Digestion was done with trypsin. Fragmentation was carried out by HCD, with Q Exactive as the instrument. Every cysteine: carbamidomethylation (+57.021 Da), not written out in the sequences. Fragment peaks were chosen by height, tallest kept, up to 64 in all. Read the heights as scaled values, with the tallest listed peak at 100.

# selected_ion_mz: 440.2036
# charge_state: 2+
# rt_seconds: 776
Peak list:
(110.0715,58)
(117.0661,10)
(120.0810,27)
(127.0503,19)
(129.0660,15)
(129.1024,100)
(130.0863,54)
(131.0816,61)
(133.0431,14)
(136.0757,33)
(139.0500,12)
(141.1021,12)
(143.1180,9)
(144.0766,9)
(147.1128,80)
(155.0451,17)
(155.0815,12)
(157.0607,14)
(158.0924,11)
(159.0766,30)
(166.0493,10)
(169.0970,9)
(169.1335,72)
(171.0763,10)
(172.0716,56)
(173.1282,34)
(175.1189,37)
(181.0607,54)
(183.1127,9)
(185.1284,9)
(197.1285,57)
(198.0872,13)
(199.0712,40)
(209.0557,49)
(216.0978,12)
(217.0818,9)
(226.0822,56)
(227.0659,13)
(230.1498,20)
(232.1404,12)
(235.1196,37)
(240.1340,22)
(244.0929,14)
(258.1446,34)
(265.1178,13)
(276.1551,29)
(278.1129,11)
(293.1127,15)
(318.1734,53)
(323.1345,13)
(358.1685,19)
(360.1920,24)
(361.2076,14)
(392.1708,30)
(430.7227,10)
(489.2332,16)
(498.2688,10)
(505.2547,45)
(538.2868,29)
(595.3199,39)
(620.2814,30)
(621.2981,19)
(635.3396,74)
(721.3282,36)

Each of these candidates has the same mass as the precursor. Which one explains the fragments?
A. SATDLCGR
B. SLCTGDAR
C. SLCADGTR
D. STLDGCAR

Result: A, SATDLCGR. Matched b and y ions: 7 for A, 1 for B, 1 for C and 1 for D.

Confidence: 99%
Annotation:
* 175.1189 = y1
* 232.1404 = y2
* 392.1708 = y3
* 505.2547 = y4
* 620.2814 = y5
* 721.3282 = y6
* 159.0766 = b2
* 158.0924 = y1-NH3
* 131.0816 = a2
* 133.0431 = Imm-C(cam)